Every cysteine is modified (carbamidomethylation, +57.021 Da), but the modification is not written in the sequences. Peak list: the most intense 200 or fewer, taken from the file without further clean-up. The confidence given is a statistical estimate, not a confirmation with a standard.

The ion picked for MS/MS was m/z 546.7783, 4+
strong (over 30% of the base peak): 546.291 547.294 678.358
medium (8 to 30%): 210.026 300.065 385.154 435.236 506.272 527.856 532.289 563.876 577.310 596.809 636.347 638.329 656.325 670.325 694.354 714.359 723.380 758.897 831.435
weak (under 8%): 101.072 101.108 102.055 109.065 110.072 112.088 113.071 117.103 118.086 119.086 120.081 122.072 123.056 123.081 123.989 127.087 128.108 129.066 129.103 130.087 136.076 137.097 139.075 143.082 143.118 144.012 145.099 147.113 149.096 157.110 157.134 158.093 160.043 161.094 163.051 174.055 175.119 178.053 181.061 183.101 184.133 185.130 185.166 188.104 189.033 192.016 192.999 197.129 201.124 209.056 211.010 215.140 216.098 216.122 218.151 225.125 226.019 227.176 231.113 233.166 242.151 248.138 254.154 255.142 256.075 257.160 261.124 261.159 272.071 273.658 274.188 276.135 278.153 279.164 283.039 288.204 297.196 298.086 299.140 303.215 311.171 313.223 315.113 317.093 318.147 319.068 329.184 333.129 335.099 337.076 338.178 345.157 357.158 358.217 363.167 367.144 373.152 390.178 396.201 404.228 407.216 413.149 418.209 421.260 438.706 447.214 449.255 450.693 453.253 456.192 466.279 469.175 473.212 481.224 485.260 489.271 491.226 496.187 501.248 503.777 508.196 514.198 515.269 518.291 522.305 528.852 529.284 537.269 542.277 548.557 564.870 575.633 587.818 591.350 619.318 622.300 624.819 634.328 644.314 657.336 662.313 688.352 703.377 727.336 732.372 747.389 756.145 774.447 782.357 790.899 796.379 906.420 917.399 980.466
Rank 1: QFNTIAGLM(ox)EGTARPDYKR - 0.99
Modifications: oxidation on M9
Theoretical neutral mass: 2183.0793 Da
Precursor error: +2.2 ppm
Matched intensity: 38%
Cleavages seen: 14 of 18
Observed mass: 2183.084 Da
Order taken from the database: Q1-F2, A6-G7, A13-R14, P15-D16
Labelled peaks: {"101.072": "a1", "101.108": "Imm-K", "102.055": "Imm-E", "112.088": "Imm-R-NH3", "120.081": "Imm-F", "136.076": "Imm-Y", "157.110": "y1-H2O", "158.093": "y1-NH3", "175.119": "y1", "242.151": "int. IAG", "248.138": "a2", "276.135": "b2", "303.215": "y2", "311.171": "int. NTI-H2O", "318.147": "int. GLM(ox)", "329.184": "int. NTI", "345.157": "int. FNT-H2O", "363.167": "int. FNT", "373.152": "b3-NH3", "390.178": "b3", "449.255": "y3-NH3", "453.253": "y7^2", "466.279": "y3", "473.212": "b4-H2O", "491.226": "b4", "503.777": "y8^2", "532.289": "y9^2", "542.277": "prec-H2O^4", "596.809": "y10^2", "638.329": "y11-CH4SO^2", "670.325": "y11^2", "678.358": "y5", "714.359": "b7-H2O", "732.372": "b7", "758.897": "y14-CH4SO^2", "790.899": "y14^2"}

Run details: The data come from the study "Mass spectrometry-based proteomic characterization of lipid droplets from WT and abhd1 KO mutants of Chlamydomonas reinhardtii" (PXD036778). The sample analysed here came from Chlamydomonas reinhardtii. Sample details: material: isolated lipid droplets; treatment: nitrogen starvation; genotype: abhd1-1 knockout. Digestion of the proteins employed trypsin. For these measurements the instrument was Q Exactive HF.